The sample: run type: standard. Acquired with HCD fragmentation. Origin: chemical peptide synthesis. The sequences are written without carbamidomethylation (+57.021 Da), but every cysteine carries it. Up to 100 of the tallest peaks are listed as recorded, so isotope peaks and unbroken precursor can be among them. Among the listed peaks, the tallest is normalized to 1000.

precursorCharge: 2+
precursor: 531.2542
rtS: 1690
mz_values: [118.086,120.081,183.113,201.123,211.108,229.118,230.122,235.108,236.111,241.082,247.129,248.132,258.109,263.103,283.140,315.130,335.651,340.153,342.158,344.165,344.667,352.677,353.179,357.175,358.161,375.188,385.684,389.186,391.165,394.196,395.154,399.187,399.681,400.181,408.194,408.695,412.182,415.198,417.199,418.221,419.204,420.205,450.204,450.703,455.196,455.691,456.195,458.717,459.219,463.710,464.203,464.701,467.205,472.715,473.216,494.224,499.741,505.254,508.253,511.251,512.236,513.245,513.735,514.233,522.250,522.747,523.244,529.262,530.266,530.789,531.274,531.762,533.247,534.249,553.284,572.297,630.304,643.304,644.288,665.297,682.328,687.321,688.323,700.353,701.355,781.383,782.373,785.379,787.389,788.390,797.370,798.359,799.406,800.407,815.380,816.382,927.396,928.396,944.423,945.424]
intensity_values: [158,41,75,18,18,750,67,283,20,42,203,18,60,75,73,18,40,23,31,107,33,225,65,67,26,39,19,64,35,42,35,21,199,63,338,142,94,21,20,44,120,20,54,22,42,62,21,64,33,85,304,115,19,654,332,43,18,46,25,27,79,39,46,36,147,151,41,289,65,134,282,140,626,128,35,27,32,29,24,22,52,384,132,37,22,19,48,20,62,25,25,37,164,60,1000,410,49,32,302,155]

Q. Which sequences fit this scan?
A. DFRNPGQEV
Estimated confidence: firm

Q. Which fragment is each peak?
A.
118.086  y1
120.081  Imm-F
229.118  y2-H2O
230.122  y2-H2O 13C
235.108  a2
236.111  a2 13C
247.129  y2
248.132  y2 13C
258.109  int QE
263.103  b2
283.140  int PGQ
315.130  int GQE
335.651  b6-NH3++
344.165  b6++
344.667  b6++ 13C
357.175  y3-H2O
358.161  y3-NH3
375.188  y3
399.187  b7-H2O++
399.681  b7-NH3++
400.181  b7-NH3++ 13C
408.194  b7++
408.695  b7++ 13C
412.182  int PGQE
418.221  int FRN
419.204  b3
420.205  b3 13C
463.710  b8-H2O++
464.203  b8-NH3++
464.701  b8-NH3++ 13C
472.715  b8++
473.216  b8++ 13C
505.254  a4
511.251  y5-H2O
512.236  y5-NH3
522.250  prec-H2O++
522.747  prec-H2O++ 13C
523.244  prec-H2O++ 13C2
529.262  y5
530.266  y5 13C
533.247  b4
534.249  b4 13C
630.304  b5
643.304  y6
687.321  b6
688.323  b6 13C
782.373  y7-NH3
787.389  a7
788.390  a7 13C
797.370  b7-H2O
798.359  b7-NH3
799.406  y7
800.407  y7 13C
815.380  b7
816.382  b7 13C
927.396  b8-NH3
928.396  b8-NH3 13C
944.423  b8
945.424  b8 13C

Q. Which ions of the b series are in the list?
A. b2, b3, b4, b5, b6, b7 and b8.

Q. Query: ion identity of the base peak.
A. What appears at m/z 815.380 is b7, namely the first 7 residues (DFRNPGQ), charge 1+.